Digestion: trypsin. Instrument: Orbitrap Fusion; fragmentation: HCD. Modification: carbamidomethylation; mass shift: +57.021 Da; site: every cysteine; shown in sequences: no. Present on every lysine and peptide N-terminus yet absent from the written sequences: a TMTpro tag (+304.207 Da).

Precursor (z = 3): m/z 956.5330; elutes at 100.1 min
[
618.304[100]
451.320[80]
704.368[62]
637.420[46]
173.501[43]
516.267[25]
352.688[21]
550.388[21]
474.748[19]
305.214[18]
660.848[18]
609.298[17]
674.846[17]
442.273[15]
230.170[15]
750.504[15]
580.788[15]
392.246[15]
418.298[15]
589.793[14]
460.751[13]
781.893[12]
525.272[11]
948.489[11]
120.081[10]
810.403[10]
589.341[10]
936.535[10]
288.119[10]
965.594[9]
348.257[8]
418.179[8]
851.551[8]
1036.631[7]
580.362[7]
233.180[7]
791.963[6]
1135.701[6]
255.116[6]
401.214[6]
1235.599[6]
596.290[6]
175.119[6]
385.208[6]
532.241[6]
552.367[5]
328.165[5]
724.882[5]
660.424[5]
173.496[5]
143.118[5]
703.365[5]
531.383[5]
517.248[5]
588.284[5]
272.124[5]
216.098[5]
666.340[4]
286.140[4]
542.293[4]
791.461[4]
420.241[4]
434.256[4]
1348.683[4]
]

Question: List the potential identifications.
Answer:
- HFDPFTEGIVDGIVANTLSVK, probability 99%

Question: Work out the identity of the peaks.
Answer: 451.320 = y1, 550.388 = y2, 637.420 = y3, 750.504 = y4, 851.551 = y5, 965.594 = y6, 1036.631 = y7, 1135.701 = y8, 442.273 = b1, 589.341 = b2, 704.368 = b3, 352.688 = b3++, 401.214 = b4++, 948.489 = b5, 474.748 = b5++, 525.272 = b6++, 589.793 = b7++, 1235.599 = b8, 618.304 = b8++, 1348.683 = b9, 674.846 = b9++, 781.893 = b11++, 810.403 = b12++, 516.267 = b6-H2O++, 580.788 = b7-H2O++, 609.298 = b8-H2O++, 216.098 = int NT, 272.124 = int VDG, 286.140 = int DGI, 288.119 = int TEG, 385.208 = int GIVD, 532.241 = int PFTEG, 120.081 = imm F, 305.214 = whole tag